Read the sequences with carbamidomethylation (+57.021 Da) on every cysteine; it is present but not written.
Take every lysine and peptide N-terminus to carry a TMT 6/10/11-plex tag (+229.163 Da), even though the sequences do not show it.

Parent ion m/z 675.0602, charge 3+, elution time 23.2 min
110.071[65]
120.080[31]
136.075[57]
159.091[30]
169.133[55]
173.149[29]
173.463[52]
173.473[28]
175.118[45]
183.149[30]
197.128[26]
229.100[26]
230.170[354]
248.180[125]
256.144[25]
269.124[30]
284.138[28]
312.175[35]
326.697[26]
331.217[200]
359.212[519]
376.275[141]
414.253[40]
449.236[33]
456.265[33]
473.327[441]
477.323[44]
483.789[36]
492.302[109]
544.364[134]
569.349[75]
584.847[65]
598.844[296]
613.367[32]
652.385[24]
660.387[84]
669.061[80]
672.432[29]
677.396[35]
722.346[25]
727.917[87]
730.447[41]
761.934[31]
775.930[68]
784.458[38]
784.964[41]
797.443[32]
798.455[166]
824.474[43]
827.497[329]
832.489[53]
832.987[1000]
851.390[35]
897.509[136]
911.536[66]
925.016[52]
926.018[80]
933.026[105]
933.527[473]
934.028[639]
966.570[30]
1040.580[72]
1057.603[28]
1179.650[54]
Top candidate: EPLTQIERPWAPK - 99%
Mods: only the fixed ones | Molecular formula: C88[13C]8H153N21[15N]2O24 | Monoisotopic mass: 2022.1668 Da | Precursor error: -4.0 ppm | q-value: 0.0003 | Observed mass: 2022.159 Da
Ions assigned:
* 159.091 = imm W
* 230.170 = cleaved tag
* 256.144 = internal PW-CO
* 284.138 = internal PW
* 331.217 = a1
* 359.212 = b1
* 376.275 = y1
* 414.253 = y5^2
* 456.265 = b2
* 473.327 = y2
* 483.789 = y6-NH3^2
* 492.302 = y6^2
* 544.364 = y3
* 569.349 = b3
* 598.844 = b8^2
* 613.367 = y8^2
* 652.385 = b4-H2O
* 669.061 = p-H2O^3
* 677.396 = y9^2
* 727.917 = y10^2
* 730.447 = y4
* 775.930 = b11^2
* 784.458 = y11^2
* 784.964 = y11^2 M+1
* 798.455 = b5
* 824.474 = y12-NH3^2
* 827.497 = y5
* 832.987 = y12^2
* 911.536 = b6
* 966.570 = y6-NH3
* 1040.580 = b7
* 1179.650 = b8-NH3

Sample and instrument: The sample under study is from Thermochaetoides thermophila. Sample details: strain: CGMCC 3.17990; material: mycelium; medium: CCM medium; time: 3 days growth; temperature: 30, 50 and 55 °C mixed in one TMT set; fraction: 11. The protease here was trypsin. Acquisition: HCD on Q Exactive Plus.